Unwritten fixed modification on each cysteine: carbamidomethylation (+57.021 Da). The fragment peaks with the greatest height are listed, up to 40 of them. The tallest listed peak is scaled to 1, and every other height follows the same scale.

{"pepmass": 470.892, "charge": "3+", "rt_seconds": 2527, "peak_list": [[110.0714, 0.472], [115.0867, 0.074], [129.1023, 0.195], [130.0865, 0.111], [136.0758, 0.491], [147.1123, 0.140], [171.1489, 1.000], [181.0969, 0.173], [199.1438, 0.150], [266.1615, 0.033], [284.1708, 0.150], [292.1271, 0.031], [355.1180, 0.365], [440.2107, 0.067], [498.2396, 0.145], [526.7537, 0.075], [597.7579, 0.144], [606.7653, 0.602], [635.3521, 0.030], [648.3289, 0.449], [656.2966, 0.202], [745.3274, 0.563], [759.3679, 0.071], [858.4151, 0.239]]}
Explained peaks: 147.1123 [y1 +K] | 284.1708 [y2 +H] | 745.3274 [y7] | 858.4151 [y8 +I] | 498.2396 [y9++ +H] | 526.7537 [y10++ +G] | 606.7653 [y11++ +C] | 656.2966 [y12++ +V] | 199.1438 [b2 +VV] | 129.1023 [y1-H2O] | 130.0865 [y1-NH3] | 266.1615 [y2-H2O] | 597.7579 [y11-H2O++] | 648.3289 [b6-H2O] | 171.1489 [a2] | 355.1180 [internal-CGH] | 110.0714 [imm(H)]
Possible identities:
#1 VVCGHIGGMSEHK (99%)
Elemental formula: C58H95N19O18S2
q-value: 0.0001
Protein's organism: Pseudomonas putida
Observed mass: 1409.654 Da

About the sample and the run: The specimen is from Pseudomonas putida KT2440. Experimental condition: strain: PaW85 (KT2440 isogenic); material: whole cells; genotype: truA deletion; medium: M9 glucose + casamino acids; time: mid-log phase. The proteins had been digested by trypsin. Instrument | LTQ Orbitrap XL.